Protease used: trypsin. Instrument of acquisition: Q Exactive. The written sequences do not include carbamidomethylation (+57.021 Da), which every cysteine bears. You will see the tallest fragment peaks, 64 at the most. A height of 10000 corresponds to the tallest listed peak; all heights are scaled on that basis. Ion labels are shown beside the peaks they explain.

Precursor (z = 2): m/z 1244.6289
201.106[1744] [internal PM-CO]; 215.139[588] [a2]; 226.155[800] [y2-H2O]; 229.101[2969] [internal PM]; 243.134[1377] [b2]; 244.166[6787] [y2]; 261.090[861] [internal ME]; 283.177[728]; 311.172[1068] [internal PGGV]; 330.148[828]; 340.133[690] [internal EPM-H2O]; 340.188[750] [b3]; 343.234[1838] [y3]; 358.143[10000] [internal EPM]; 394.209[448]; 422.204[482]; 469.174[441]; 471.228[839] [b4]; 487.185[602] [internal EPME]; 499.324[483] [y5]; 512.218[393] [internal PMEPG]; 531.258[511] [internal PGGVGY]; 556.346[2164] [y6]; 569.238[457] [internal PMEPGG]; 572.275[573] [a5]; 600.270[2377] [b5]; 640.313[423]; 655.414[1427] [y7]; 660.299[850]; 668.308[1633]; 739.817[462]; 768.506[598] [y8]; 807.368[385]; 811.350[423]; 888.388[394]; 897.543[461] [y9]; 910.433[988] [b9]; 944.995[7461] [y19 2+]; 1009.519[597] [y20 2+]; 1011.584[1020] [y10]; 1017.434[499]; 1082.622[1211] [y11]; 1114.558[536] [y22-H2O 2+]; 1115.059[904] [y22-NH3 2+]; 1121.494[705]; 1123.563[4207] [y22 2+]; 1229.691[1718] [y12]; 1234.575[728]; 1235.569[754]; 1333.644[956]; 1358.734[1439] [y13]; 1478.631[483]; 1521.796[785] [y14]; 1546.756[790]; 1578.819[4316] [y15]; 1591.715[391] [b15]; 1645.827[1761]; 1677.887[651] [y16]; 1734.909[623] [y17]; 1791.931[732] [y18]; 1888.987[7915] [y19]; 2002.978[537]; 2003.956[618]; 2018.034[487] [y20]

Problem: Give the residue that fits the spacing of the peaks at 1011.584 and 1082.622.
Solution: The observed gap, 71.038, agrees with the residue mass of alanine (A), 71.037.

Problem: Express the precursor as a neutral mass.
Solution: 2487.243 Da, calculated as (m/z − 1.00728) × 2.

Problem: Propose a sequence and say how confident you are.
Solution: IEPMEPGGVGYEFANEIVGGVVPK
Match probability: 99%

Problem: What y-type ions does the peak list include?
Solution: y2, y3, y5, y6, y7, y8, y9, y10, y11, y12, y13, y14, y15, y16, y17, y18, y19, y20 and y22.

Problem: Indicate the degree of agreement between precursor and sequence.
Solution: The theoretical m/z is 1244.6251, which gives an error of +3.1 ppm.

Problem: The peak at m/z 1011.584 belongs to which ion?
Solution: m/z 1011.584 is labelled y10, which refers to the last 10 residues (NEIVGGVVPK), charge 1+.

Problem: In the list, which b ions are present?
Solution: b2, b3, b4, b5, b9 and b15.